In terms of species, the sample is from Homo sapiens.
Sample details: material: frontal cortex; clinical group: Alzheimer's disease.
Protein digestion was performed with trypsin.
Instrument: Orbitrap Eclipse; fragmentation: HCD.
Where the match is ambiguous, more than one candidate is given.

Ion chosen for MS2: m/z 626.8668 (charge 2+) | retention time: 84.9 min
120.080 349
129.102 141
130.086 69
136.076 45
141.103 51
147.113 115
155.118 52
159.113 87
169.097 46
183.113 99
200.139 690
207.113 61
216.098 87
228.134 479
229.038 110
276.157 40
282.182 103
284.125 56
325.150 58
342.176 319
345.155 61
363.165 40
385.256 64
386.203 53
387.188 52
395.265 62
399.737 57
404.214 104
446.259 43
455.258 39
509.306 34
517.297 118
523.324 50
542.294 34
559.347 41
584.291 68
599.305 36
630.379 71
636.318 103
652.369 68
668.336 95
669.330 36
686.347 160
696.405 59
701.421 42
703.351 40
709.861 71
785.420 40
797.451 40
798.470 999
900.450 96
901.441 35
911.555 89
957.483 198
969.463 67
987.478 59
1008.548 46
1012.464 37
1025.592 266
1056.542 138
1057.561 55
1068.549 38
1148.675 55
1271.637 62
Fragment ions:
y1-H2O: 129.102
y1-NH3: 130.086
int. PA-CO: 141.103
y1: 147.113
int. PA: 169.097
a2: 200.139
b2: 228.134
y2: 276.157
int. IPA: 282.182
b3-NH3: 325.150
b3: 342.176
y3-H2O: 386.203
y3-NH3: 387.188
int. IPAL: 395.265
y7^2: 399.737
y3: 404.214
b4: 455.258
y4: 517.297
int. PALLQ: 523.324
y5: 630.379
int. PALLQE: 652.369
y6: 701.421
y7: 798.470
y8: 911.555
y9: 1025.592
Sequence: NINIPALLQEK
Estimated confidence: almost certain
Formula: C56H97N15O17 | Precursor mass error: +0.3 ppm | Share of listed intensity explained: 59% | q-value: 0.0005 | Protein match: WD repeat-containing protein 37 (WDR37, Q9Y2I8) | Location: 484-494 | Protein's organism: Homo sapiens | Neutral mass: 1251.719 Da | Cleavage: one end was not made by the enzyme